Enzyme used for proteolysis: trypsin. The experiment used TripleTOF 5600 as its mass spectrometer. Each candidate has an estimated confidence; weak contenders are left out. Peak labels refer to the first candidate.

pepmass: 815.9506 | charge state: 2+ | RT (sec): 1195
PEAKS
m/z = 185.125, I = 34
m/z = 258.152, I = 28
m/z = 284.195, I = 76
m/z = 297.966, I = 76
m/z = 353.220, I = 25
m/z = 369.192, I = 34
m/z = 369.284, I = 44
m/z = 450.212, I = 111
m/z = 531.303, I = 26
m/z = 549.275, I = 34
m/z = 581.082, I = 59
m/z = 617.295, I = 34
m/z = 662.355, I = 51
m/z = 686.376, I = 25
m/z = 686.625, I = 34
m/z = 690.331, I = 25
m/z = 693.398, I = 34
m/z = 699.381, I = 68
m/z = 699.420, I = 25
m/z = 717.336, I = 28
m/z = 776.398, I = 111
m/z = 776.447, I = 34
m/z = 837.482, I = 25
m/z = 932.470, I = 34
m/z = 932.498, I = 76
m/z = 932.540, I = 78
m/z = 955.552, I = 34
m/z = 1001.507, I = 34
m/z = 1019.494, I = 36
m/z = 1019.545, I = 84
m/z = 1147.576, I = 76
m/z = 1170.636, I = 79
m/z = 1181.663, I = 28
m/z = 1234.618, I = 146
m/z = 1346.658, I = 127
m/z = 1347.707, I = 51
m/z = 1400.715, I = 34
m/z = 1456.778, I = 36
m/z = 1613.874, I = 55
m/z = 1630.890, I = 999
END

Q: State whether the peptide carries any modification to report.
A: Yes. What should be reported: oxidation on M13.

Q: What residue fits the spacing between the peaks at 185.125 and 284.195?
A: The gap equals 99.070 and corresponds to valine (V), which has a residue mass of 99.068.

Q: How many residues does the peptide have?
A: 15 amino acid residues.

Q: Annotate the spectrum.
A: y3 +M[Oxidation]QR (450.212), y4 +V (549.275), y5 +L (662.355), y6 +N (776.398), y8 +GV (932.498), y9 +S (1019.545), y10 +Q (1147.576), y11 +S (1234.618), y12 +L (1347.707), b2 +IA (185.125), b3 +V (284.195), b7 (699.420), b12 (1181.663), b14 +M[Oxidation]Q (1456.778), y9-H2O (1001.507), b9-H2O (837.482), prec (1630.890)

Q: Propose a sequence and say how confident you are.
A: IAVLSQSGVNLVM[Oxidation]QR, 0.99